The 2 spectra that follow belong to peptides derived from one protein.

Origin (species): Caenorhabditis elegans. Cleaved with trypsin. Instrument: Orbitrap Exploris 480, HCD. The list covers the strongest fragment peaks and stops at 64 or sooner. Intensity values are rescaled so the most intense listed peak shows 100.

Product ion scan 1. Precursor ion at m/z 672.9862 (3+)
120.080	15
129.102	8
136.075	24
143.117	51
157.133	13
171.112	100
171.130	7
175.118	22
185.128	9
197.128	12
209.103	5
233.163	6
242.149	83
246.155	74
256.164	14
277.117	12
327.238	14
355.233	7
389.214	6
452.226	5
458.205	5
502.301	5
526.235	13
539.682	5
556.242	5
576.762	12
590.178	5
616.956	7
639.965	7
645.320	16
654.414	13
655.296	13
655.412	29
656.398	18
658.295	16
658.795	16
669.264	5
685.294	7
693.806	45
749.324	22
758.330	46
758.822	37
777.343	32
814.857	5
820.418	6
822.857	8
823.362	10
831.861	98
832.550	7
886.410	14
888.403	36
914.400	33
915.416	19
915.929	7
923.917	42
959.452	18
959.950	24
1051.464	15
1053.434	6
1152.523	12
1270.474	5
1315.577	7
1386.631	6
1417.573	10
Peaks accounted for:
120.080: imm(F)
136.075: imm(Y)
143.117: a2
157.133: internal-AL-CO
171.112: b2
175.118: y1
185.128: internal-AL
242.149: b3
246.155: y2
256.164: internal-AAL
277.117: internal-FE
327.238: a4
355.233: b4
502.301: b5
526.235: y9 2+
576.762: y10 2+
639.965: y17 3+
658.295: y11 2+
658.795: y11 2+ M+1
685.294: y12-NH3 2+
693.806: y12 2+
749.324: y13-H2O 2+
758.330: y13 2+
777.343: y7
822.857: y14-H2O 2+
823.362: y14-NH3 2+
831.861: y14 2+
886.410: b16 2+
888.403: y15 2+
914.400: y8
915.416: y16-NH3 2+
923.917: y16 2+
959.452: y17 2+
959.950: y17 2+ M+1
1051.464: y9
1152.523: y10
1315.577: y11
1386.631: y12
Candidates, best first: {"VAALFEAYTHHTNNSDAR": "high"}

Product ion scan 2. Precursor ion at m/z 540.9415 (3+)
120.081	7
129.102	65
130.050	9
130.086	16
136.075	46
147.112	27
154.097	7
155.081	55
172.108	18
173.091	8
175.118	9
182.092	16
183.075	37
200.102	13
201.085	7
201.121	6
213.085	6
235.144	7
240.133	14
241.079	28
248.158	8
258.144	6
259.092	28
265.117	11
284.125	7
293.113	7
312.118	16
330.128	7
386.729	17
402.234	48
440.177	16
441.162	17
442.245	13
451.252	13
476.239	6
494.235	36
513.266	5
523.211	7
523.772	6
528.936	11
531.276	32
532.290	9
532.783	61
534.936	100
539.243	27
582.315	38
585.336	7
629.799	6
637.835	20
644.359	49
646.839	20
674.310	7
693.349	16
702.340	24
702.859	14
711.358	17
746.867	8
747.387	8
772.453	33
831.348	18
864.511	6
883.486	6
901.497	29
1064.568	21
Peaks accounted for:
129.102: y1-H2O
130.086: y1-NH3
136.075: imm(Y)
147.112: y1
155.081: internal-GP
172.108: a2
173.091: internal-AE-CO
182.092: b2-H2O
183.075: b2-NH3
200.102: b2
201.085: internal-AE
240.133: internal-EK-H2O
241.079: internal-EE-H2O
248.158: y2
258.144: internal-EK
259.092: internal-EE
265.117: internal-YE-CO
284.125: internal-EGP
293.113: internal-YE
312.118: b3-NH3
330.128: internal-AEE
386.729: y7 2+
402.234: y4
440.177: b4-H2O
441.162: b4-NH3
442.245: y8-H2O 2+
451.252: y8 2+
513.266: y5-H2O
523.772: y9-H2O 2+
531.276: y5
532.783: y9 2+
534.936: precursor-H2O 3+
539.243: b5-H2O
582.315: y10 2+
629.799: b11-H2O 2+
637.835: y11-H2O 2+
644.359: y6
646.839: y11 2+
711.358: y12 2+
772.453: y7
831.348: b7-H2O
883.486: y8-H2O
901.497: y8
1064.568: y9
Candidates, best first: {"QAEEVYEKIEGPTK": "high"}

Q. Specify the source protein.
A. Importin N-terminal domain-containing protein (imb-3, Q9N5V3).

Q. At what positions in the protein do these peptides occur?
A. QAEEVYEKIEGPTK (23-36), VAALFEAYTHHTNNSDAR (37-54).

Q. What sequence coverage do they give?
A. 32/1092 residues (3%).